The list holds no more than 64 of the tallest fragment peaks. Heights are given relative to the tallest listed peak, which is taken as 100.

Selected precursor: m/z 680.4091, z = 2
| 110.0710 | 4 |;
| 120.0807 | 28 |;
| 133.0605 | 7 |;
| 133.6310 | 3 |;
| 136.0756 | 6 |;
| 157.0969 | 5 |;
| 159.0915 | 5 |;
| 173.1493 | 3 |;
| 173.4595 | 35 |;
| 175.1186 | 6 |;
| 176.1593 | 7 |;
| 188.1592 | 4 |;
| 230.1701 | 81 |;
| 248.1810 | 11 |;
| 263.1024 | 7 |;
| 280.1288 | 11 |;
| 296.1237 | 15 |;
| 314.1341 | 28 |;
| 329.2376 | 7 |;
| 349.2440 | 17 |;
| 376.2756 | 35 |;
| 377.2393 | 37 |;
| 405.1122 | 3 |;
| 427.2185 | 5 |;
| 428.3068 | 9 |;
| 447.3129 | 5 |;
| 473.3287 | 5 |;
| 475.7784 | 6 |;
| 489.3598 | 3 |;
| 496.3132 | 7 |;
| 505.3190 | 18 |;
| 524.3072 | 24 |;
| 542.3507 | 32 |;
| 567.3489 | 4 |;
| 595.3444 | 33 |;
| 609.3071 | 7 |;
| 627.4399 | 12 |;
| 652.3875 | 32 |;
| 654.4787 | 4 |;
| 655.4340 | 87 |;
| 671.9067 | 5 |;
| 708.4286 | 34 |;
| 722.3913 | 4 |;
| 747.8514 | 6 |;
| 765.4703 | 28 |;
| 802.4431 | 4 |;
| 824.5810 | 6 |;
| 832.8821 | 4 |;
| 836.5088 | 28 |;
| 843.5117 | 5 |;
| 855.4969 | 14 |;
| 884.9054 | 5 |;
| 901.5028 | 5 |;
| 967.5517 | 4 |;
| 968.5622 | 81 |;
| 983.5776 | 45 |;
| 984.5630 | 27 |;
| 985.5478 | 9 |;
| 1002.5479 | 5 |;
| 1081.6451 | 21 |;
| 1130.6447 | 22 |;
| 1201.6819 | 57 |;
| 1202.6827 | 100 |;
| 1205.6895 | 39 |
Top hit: (+229.16)-FFALFEK(+229.16)
Est. probability: 99%
Other possibilities: none found
Calculated mass: 1358.8004 Da | Precursor error: +2.4 ppm | Bond coverage: 6 of 6 | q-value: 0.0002 | Protein: Inositol hexakisphosphate and diphosphoinositol-pentakisphosphate kinase 1 (PPIP5K1, Q6PFW1) | Protein positions: 418-424 | Protein's organism: Homo sapiens | Observed mass: 1358.804 Da
Peak identities:
* 120.0807 = immonium F
* 230.1701 = intact tag
* 349.2440 = a1
* 376.2756 = y1
* 377.2393 = b1
* 496.3132 = a2
* 505.3190 = y2
* 524.3072 = b2
* 567.3489 = a3
* 595.3444 = b3
* 652.3875 = y3
* 708.4286 = b4
* 765.4703 = y4
* 836.5088 = y5
* 855.4969 = b5
* 983.5776 = y6

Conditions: The biological source of the sample is Homo sapiens. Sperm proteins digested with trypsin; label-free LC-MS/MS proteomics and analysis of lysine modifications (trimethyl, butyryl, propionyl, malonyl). Sample details: material: sperm from semen; clinical group: normal. Peptides were produced with trypsin as the protease. MS/MS on Orbitrap Fusion, fragmentation by HCD.